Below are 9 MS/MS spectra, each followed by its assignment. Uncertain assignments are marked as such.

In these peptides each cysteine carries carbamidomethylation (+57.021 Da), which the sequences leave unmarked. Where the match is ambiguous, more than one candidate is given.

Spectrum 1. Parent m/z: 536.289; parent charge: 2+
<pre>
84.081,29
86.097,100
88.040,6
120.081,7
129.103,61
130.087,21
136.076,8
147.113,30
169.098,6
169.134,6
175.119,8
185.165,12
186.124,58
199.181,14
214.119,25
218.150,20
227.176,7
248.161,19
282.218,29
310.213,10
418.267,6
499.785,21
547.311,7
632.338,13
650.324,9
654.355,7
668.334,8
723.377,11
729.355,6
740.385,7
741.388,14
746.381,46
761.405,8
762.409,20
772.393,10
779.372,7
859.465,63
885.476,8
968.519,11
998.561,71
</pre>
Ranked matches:
#1 (-18.01)-EAKVN(+0.98)ESIAK (0.99)
Calculated mass: 1070.5608 Da
Backbone bonds with an ion: 5 of 9
Order not shown by the fragments: E1-K3, V4-N5, S7-I8
Marked peaks: 84.081: imm. K-NH3 | 86.097: imm. L/I | 129.103: y1-H2O | 130.087: y1-NH3 | 147.113: y1 | 218.150: y2 | 418.267: y4 | 547.311: y5 | 761.405: y7

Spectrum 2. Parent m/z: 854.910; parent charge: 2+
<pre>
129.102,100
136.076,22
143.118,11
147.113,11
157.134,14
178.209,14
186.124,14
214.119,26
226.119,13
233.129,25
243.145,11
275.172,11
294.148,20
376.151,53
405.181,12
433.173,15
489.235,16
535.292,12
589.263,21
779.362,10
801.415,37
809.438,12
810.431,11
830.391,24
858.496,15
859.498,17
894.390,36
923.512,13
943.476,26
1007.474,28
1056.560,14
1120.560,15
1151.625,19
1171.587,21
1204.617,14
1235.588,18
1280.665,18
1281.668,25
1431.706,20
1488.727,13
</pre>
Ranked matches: unknown

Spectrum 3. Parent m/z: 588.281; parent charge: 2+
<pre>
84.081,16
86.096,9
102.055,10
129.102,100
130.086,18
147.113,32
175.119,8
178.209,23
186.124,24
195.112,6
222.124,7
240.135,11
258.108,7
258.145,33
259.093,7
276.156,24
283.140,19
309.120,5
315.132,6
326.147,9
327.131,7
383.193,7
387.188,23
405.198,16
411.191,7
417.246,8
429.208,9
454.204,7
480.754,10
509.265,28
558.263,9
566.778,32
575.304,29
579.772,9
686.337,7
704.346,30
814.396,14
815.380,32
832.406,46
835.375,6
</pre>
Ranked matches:
#1 (+42.01)-DGKQEGIEEK isolated at M+1 (0.90)
Calculated mass: 1173.5513 Da
Backbone bonds with an ion: 8 of 9
Order not shown by the fragments: G6-I7
Marked peaks: 84.081: imm. K-NH3 | 86.096: imm. L/I | 102.055: imm. E | 129.102: y1-H2O | 130.086: y1-NH3 | 147.113: y1 | 186.124: int(GK) | 258.108: int(QE) | 258.145: y2-H2O | 259.093: int(EE) | 276.156: y2 | 315.132: int(QEG) | 387.188: y3-H2O | 405.198: y3 | 480.754: y8 2+ | 509.265: y9 2+ | 575.304: y5 | 686.337: y6-H2O | 704.346: y6 | 814.396: y7-H2O | 815.380: y7-NH3 | 832.406: y7

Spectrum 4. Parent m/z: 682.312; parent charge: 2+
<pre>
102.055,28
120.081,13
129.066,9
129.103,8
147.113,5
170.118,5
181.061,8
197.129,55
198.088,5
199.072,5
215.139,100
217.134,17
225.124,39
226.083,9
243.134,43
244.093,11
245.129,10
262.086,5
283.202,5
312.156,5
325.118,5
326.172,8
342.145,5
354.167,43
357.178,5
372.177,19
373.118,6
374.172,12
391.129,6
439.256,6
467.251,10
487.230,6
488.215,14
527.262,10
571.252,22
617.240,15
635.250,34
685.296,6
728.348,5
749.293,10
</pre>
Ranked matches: none found

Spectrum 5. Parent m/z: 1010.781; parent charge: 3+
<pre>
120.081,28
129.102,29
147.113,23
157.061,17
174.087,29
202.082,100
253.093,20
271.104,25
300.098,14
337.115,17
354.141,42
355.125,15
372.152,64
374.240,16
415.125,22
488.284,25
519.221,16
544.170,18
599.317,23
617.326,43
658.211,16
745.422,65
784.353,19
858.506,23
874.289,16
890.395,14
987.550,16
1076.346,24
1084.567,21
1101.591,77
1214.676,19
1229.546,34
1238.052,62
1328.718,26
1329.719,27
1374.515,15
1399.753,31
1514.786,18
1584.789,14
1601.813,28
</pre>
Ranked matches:
#1 NSSTFW(+15.99)DDENSESDANINEIKENNLK isolated at M+1 (0.95)
Calculated mass: 3028.3170 Da
Backbone bonds with an ion: 14 of 25
Order not shown by the fragments: N1-S2, S3-E12, N24-L25
Marked peaks: 120.081: imm. F | 129.102: y1-H2O | 147.113: y1 | 174.087: a2 | 202.082: b2 | 271.104: b3-H2O | 372.152: b4-H2O | 374.240: y3 | 488.284: y4 | 519.221: b5-H2O | 599.317: y5-H2O | 617.326: y5 | 745.422: y6 | 858.506: y7 | 987.550: y8 | 1084.567: y9-NH3 | 1101.591: y9 | 1214.676: y10 | 1238.052: y21-H2O 2+ | 1328.718: y11 | 1329.719: y11 M+1 | 1399.753: y12 | 1514.786: y13 | 1584.789: y14-NH3 | 1601.813: y14

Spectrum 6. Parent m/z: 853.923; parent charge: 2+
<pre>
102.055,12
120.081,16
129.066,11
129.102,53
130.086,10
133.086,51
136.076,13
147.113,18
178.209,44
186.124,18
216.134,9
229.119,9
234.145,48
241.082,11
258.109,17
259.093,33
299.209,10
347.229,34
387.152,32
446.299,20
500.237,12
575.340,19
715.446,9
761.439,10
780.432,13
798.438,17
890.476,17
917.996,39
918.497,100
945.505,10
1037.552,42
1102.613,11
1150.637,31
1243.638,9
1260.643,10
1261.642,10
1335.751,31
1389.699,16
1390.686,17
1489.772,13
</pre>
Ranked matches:
#1 (+42.01)-QSEVYIKINY(+79.97)ISK (0.85)
#2 (+42.01)-QSEVY(+79.97)IKINYISK (0.10)
Calculated mass: 1705.8328 Da
Backbone bonds with an ion: 5 of 12
Order not shown by the fragments: Q1-S2, V4-Y10
Marked peaks (best match): 102.055: imm. E | 129.102: y1-H2O | 130.086: y1-NH3 | 136.076: imm. Y | 147.113: y1 | 216.134: y2-H2O | 234.145: y2 | 241.082: b2-NH3 | 258.109: b2 | 347.229: y3 | 387.152: b3

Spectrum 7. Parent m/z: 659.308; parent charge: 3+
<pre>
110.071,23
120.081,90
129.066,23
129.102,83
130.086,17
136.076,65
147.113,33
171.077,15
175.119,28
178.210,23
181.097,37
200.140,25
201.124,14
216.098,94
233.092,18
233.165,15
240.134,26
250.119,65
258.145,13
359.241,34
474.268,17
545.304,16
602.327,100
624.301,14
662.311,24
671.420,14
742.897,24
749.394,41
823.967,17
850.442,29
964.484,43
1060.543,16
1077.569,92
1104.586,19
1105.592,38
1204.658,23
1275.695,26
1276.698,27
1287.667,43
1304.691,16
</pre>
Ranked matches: no peptide assigned

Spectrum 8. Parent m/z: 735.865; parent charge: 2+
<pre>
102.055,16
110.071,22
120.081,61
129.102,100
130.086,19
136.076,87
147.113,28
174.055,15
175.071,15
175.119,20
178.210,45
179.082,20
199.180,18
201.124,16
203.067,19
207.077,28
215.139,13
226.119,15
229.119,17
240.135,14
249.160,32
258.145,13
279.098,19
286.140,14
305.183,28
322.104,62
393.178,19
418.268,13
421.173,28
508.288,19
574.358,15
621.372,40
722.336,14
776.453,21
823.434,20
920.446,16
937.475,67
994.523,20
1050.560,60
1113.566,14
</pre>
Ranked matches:
#1 (+42.01)-YDVINSDIGYIR isolated at M+1 (0.90)
Calculated mass: 1468.7198 Da
Backbone bonds with an ion: 6 of 11
Order not shown by the fragments: Y1-V3, S6-D7, G9-I11
Marked peaks: 136.076: imm. Y | 175.119: y1 | 286.140: int(DIG) | 508.288: y4 | 621.372: y5 | 823.434: y7 | 920.446: y8-NH3 | 937.475: y8 | 1050.560: y9

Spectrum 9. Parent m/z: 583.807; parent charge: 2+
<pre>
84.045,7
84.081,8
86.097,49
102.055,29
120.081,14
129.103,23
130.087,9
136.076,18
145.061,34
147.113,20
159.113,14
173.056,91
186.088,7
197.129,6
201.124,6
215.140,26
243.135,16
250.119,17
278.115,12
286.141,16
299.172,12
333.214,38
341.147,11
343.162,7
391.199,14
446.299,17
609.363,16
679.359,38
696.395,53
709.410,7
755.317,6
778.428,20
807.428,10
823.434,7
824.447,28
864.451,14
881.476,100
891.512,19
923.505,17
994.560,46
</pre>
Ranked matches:
#1 (+42.01)-ELGQSYISVK isolated at M+1 (0.90)
Calculated mass: 1164.6027 Da
Backbone bonds with an ion: 8 of 9
Order not shown by the fragments: S8-V9
Marked peaks: 84.045: imm. E-H2O | 84.081: imm. K-NH3 | 86.097: imm. L/I | 102.055: imm. E | 129.103: y1-H2O | 130.087: y1-NH3 | 136.076: imm. Y | 147.113: y1 | 186.088: int(GQ) | 201.124: int(IS) | 299.172: int(LGQ) | 333.214: y3 | 446.299: y4 | 609.363: y5 | 696.395: y6 | 807.428: y7-NH3 | 824.447: y7 | 864.451: y8-NH3 | 881.476: y8 | 994.560: y9

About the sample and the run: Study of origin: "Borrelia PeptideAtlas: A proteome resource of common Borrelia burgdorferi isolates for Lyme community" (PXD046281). Material from Borreliella burgdorferi was analysed.